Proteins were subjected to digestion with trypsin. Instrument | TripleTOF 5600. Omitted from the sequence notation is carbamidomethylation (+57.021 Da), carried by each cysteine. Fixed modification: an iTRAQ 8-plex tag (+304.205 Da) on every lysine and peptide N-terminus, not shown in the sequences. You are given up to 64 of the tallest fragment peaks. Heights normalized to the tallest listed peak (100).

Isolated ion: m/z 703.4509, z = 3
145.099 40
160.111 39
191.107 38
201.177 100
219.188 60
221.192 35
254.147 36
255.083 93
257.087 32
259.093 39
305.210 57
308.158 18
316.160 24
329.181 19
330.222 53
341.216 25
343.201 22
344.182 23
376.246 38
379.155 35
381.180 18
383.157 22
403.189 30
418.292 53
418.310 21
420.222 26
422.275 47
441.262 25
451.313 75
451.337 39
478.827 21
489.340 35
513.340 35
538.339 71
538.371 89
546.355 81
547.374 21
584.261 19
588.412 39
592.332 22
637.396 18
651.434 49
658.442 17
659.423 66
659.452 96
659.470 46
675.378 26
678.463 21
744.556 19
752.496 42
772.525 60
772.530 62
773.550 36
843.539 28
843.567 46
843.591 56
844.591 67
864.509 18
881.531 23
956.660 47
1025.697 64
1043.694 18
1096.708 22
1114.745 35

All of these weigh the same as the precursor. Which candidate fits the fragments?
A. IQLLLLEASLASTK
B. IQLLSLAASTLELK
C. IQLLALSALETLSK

Candidate C: IQLLALSALETLSK. Matched b and y ions per candidate: 5 for A, 6 for B and 12 for C.

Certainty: firm, 99%
Labelled peaks: 343.201 [int ALSA], 344.182 [int LET], 418.292 [b1], 441.262 [y5²⁺], 451.313 [y1], 546.355 [b2], 651.434 [y3], 659.452 [b3], 752.496 [y4], 772.525 [b4], 843.567 [b5], 864.509 [y5-NH3], 881.531 [y5], 956.660 [b6], 1043.694 [b7], 1096.708 [b8-H2O]